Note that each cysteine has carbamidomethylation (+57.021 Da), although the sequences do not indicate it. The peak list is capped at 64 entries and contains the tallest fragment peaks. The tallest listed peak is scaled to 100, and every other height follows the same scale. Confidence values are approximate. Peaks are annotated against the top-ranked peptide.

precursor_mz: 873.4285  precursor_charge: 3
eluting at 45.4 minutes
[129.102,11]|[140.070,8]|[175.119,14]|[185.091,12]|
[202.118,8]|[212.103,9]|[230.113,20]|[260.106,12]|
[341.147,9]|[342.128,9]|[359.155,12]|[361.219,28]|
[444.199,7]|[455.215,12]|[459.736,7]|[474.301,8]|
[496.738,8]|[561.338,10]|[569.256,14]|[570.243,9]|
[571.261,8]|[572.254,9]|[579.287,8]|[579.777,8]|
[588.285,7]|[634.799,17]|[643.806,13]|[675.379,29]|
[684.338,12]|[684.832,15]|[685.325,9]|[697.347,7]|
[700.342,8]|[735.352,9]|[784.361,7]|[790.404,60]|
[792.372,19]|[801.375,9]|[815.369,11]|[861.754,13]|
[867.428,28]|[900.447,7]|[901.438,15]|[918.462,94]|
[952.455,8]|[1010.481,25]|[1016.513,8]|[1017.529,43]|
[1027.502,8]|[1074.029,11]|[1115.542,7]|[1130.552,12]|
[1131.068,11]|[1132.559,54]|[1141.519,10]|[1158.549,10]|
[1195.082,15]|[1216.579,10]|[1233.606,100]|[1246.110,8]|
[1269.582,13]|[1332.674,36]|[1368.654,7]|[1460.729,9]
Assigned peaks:
| m/z | ion |
|---|---|
| 175.119 | y1 |
| 361.219 | y3 |
| 474.301 | y4 |
| 561.338 | y5 |
| 675.379 | y6 |
| 790.404 | y7 |
| 918.462 | y8 |
| 459.736 | y8++ |
| 1017.529 | y9 |
| 1132.559 | y10 |
| 1233.606 | y11 |
| 1332.674 | y12 |
| 1460.729 | y13 |
| 952.455 | y17++ |
| 1016.513 | y18++ |
| 1074.029 | y19++ |
| 1130.552 | y20++ |
| 1195.082 | y21++ |
| 230.113 | b2 |
| 359.155 | b3 |
| 1027.502 | b9 |
| 1158.549 | b10 |
| 579.777 | b10++ |
| 643.806 | b11++ |
| 801.375 | b14++ |
| 900.447 | y8-H2O |
| 901.438 | y8-NH3 |
| 1115.542 | y10-NH3 |
| 1216.579 | y11-NH3 |
| 212.103 | b2-H2O |
| 341.147 | b3-H2O |
| 342.128 | b3-NH3 |
| 455.215 | b4-NH3 |
| 569.256 | b5-H2O |
| 570.243 | b5-NH3 |
| 697.347 | b6-H2O |
| 1010.481 | b9-NH3 |
| 1141.519 | b10-NH3 |
| 571.261 | b10-NH3++ |
| 1269.582 | b11-NH3 |
| 634.799 | b11-H2O++ |
| 1368.654 | b12-NH3 |
| 684.338 | b12-H2O++ |
| 684.832 | b12-NH3++ |
| 735.352 | b13-NH3++ |
| 792.372 | b14-H2O++ |
| 202.118 | a2 |
| 867.428 | prec-H2O+++ |
| 185.091 | int PS |
| 260.106 | int QM |
Possible peptides:
1. QTEIDKPSQMQVTDVQDNSISVR (confidence 99%)
Mods: none; Calculated monoisotopic mass: 2617.2654 Da; Cleavages seen: 18 of 22; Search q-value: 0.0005; Organism: Rattus norvegicus

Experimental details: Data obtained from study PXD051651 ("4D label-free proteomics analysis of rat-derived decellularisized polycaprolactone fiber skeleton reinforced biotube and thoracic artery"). Organism of origin: Rattus norvegicus. Experimental condition: material: decellularized polycaprolactone fiber reinforced biotube. Enzymatic digestion was performed using trypsin. These are HCD spectra acquired on Orbitrap Fusion.